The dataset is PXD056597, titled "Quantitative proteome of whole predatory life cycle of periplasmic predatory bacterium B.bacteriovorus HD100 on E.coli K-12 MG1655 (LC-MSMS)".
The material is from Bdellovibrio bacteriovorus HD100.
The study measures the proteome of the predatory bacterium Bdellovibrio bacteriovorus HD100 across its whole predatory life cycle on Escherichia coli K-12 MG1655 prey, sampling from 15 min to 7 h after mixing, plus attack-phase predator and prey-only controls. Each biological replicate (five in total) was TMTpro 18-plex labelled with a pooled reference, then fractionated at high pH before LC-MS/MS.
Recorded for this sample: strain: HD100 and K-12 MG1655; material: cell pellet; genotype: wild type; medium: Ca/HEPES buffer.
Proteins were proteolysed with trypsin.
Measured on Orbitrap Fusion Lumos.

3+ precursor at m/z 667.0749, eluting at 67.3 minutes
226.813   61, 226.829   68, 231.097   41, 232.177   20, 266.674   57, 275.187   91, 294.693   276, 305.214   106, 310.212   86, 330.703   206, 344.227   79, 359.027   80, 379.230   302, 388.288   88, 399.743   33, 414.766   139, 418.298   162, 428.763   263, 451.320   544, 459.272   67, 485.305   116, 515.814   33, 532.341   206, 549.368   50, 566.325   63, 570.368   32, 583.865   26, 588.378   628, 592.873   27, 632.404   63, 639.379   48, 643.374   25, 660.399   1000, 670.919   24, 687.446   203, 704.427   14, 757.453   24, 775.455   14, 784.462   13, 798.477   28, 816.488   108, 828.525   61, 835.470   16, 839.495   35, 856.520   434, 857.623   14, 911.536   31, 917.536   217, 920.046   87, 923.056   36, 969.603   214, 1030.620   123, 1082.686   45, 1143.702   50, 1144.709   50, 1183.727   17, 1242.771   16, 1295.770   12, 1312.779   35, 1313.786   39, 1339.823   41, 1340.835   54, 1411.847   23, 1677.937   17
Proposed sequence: [+304.2071]-LNQPVIITEVHK[+304.2071] (high, 99%)
Elemental formula: C79[13C]14H157N19[15N]4O24
Calculated monoisotopic mass: 1998.2123 Da
Precursor error: -4.7 ppm
Matched intensity: 72%
Protein: Uncharacterized protein (Bd2496, Q6MKB0)
Residues: 190-201
Species: Bdellovibrio bacteriovorus
Residues the ladder does not order: none
Fragment annotation: 451.320 (y1 +K[+304.2071]), 588.378 (y2 +H), 294.693 (y2++), 687.446 (y3 +V), 344.227 (y3++), 816.488 (y4 +E), 917.536 (y5 +T), 459.272 (y5++), 1030.620 (y6 +I), 515.814 (y6++), 1143.702 (y7 +I), 1242.771 (y8 +V), 1339.823 (y9 +P), 418.298 (b1 +[+304.2071]-L), 532.341 (b2 +N), 660.399 (b3 +Q), 757.453 (b4 +P), 856.520 (b5 +V), 969.603 (b6 +I), 1082.686 (b7 +I), 1183.727 (b8 +T), 1312.779 (b9 +E), 1411.847 (b10 +V), 570.368 (y2-H2O), 798.477 (y4-H2O), 399.743 (y4-H2O++), 643.374 (b3-NH3), 839.495 (b5-NH3), 632.404 (a3), 828.525 (a5), 231.097 (int. TE), 310.212 (int. PVI), 305.214 (intact tag), 1144.709 (y7 iso1), 1313.786 (b9 iso1), 1340.835 (y9 iso1)